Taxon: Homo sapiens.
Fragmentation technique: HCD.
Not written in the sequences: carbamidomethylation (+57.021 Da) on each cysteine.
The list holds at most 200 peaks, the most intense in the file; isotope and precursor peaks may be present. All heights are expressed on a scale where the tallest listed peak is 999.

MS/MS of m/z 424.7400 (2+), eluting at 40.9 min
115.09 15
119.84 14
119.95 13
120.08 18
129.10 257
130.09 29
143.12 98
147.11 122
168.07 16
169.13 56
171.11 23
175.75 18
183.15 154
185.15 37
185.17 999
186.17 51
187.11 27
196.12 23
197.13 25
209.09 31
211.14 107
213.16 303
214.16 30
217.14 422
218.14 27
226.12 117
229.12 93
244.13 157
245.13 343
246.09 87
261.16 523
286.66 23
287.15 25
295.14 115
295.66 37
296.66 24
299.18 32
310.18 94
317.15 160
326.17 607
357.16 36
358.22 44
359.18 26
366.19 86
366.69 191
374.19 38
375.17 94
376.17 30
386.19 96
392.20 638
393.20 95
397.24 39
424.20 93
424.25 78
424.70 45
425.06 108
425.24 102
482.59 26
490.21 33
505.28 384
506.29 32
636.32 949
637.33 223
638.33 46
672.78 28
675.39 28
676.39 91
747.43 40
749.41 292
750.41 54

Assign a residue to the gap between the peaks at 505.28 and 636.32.
Peak-to-peak difference 131.04; matches methionine (M), residue mass 131.04.

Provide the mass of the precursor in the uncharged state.
The expression (m/z − 1.00728) × 2 evaluates to 847.465 Da.

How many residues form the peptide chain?
The peptide is 7 residues long.

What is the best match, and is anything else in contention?
VLMIMNK, strong

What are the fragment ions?
185.17  a_2
636.32  y_5
392.20  y_3
261.16  y_2
217.14  int. LM-CO
505.28  y_4
245.13  int. LM
213.16  b_2
749.41  y_6
129.10  y_1-H2O
637.33  y_5 iso1
244.13  y_2-NH3
147.11  y_1
393.20  y_3 iso1
375.17  y_3-NH3
246.09  int. MN
750.41  y_6 iso1
186.17  a_2 iso1
638.33  y_5 iso2
358.22  int. LMI
490.21  int. MIMN
506.29  y_4 iso1
376.17  int. MIM
214.16  b_2 iso1
130.09  y_1-NH3
218.14  int. LM-CO iso1
359.18  int. IMN